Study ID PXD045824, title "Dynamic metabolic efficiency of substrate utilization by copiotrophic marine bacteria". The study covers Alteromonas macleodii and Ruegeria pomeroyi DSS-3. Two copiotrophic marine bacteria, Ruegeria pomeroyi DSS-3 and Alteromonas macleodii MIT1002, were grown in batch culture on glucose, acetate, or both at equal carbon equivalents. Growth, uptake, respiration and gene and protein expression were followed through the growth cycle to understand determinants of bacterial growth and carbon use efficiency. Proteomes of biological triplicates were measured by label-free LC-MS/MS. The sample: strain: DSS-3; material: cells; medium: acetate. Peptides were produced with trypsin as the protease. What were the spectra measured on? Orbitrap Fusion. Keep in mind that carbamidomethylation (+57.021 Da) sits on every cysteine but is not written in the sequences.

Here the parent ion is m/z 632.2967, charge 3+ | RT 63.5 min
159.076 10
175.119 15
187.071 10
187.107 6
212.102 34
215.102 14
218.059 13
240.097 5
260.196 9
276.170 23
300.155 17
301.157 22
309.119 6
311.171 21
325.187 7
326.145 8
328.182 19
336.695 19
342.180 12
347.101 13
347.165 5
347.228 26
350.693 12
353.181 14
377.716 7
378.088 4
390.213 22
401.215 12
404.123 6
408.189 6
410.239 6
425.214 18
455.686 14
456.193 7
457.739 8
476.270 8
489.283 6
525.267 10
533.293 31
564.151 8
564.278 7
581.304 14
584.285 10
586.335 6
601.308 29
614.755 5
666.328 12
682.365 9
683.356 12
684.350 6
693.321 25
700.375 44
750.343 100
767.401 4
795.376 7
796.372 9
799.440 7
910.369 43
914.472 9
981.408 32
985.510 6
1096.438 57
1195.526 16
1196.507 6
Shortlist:
1. FKNPNVVDACGCGESIK: 99%
Theoretical neutral mass: 1893.8713 Da | Precursor error: -1.6 ppm | Explained intensity: 76% | Bonds covered: 13 of 16 | Source protein: Iron-sulfur cluster assembly accessory protein (SPO2620, Q5LQ76) | Species: Ruegeria pomeroyi | Order not fixed by the main ion series: F1-K2, P4-N5, I16-K17
Annotation:
ion	m/z
y2	260.196
y3	347.228
y4	476.270
y5	533.293
y6	693.321
y6(2+)	347.165
y7	750.343
y8	910.369
y8(2+)	455.686
y9	981.408
y10	1096.438
b2	276.170
b3	390.213
b5	601.308
b5(2+)	301.157
b6	700.375
b6(2+)	350.693
b7	799.440
b8	914.472
b8(2+)	457.739
b9	985.510
b5-NH3	584.285
b6-H2O	682.365
b6-NH3	683.356
b6-NH3(2+)	342.180
internal DA-CO	159.076
internal DA	187.071
internal VD-CO	187.107
internal NP	212.102
internal VD	215.102
internal CG	218.059
internal PNV	311.171
internal NPN	326.145
internal DAC	347.101
internal CGC	378.088
internal DACG	404.123
internal PNVV	410.239
internal NPNV	425.214
internal PNVVD	525.267